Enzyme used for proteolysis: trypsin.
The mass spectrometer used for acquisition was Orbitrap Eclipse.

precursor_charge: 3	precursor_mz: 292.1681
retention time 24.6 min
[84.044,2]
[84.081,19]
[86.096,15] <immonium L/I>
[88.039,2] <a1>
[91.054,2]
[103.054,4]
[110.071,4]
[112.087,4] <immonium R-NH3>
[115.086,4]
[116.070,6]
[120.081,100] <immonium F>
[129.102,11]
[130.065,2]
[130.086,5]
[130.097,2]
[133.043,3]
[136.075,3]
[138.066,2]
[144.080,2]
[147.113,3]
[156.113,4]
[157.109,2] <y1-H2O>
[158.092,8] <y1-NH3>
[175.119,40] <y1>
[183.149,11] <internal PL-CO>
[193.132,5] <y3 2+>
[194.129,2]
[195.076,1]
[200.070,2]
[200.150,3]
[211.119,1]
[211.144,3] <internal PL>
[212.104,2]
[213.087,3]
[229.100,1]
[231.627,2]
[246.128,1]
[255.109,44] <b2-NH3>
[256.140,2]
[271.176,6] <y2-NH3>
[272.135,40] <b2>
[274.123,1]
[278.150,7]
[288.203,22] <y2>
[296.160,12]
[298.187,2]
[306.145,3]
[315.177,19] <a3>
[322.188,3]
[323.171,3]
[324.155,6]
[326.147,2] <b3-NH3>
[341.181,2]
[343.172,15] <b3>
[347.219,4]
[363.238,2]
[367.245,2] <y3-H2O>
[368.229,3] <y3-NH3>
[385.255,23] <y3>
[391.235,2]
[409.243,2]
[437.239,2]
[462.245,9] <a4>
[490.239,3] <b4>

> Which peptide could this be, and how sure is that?
DRAFPLR, probability 99%

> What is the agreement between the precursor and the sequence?
Since the calculated m/z is 292.1680, the error works out to +0.4 ppm.

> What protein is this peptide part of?
non-specific serine/threonine protein kinase (ROP24, S8F7P3), residues 111 to 117.

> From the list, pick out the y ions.
y1, y2 and y3.